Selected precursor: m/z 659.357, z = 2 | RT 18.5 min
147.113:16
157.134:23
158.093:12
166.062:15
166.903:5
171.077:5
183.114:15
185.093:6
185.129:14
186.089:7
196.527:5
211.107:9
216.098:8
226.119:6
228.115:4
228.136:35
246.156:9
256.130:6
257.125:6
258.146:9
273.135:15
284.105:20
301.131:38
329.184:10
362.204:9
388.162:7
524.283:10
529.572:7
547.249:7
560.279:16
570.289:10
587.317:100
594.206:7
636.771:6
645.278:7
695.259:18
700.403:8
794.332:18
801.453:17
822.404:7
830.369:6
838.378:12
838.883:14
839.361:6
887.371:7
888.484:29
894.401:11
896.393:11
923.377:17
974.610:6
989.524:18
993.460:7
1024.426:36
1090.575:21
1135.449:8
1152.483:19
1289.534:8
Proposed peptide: INTTSTLPQTNK
Match confidence: 99%
Modified residues: none; Molecular formula: C55H96N16O21; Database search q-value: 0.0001; Neutral mass: 1316.699 Da
Labelled peaks: y_5 587.317 | b_2 228.136 | y_8 888.484 | y_10 1090.575 | y_9 989.524 | y_7 801.453 | y_1 147.113 | b_3 329.184 | y_5-NH3 570.289 | b_2-NH3 211.107 | y_3 362.204 | y_6 700.403

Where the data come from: The proteins had been digested by trypsin. The fragments were produced by HCD.